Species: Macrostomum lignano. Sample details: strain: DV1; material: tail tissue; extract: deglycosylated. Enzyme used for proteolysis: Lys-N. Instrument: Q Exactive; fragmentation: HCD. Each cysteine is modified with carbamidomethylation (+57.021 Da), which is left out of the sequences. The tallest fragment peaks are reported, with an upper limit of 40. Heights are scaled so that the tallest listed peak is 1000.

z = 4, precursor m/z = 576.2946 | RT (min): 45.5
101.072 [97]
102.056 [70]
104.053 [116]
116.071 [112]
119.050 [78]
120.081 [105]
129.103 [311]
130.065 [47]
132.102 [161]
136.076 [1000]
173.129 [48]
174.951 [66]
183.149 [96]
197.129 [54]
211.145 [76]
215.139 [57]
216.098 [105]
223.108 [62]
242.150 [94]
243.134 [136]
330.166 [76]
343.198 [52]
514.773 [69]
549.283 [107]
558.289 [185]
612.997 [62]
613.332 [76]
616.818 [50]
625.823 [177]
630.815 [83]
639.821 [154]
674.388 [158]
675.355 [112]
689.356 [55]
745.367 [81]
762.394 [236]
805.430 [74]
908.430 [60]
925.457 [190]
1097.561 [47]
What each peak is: 132.102 [y1+ +L]; 762.394 [y6+]; 925.457 [y7+ +Y]; 514.773 [b9++]; 558.289 [b10++ +S]; 639.821 [b11++ +Y]; 689.356 [b12++ +V]; 242.150 [y2-H2O+]; 243.134 [y2-NH3+]; 745.367 [y6-NH3+]; 908.430 [y7-NH3+]; 211.145 [b2-NH3+]; 1097.561 [b10-H2O+]; 549.283 [b10-H2O++]; 630.815 [b11-H2O++]; 330.166 [internal LES]; 101.072 [imm. Q]; 102.056 [imm. E]; 104.053 [imm. M]; 136.076 [imm. Y]
Best candidate: KVEARSDLESYVYSMRQQL - strong, 90%
Modified residues: none
Chemical formula: C99H160N28O33S
Monoisotopic mass: 2301.1423 Da
Share of listed intensity explained: 62%
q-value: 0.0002
Neutral mass: 2301.149 Da
Order taken from the database: K1-E9, S14-Q18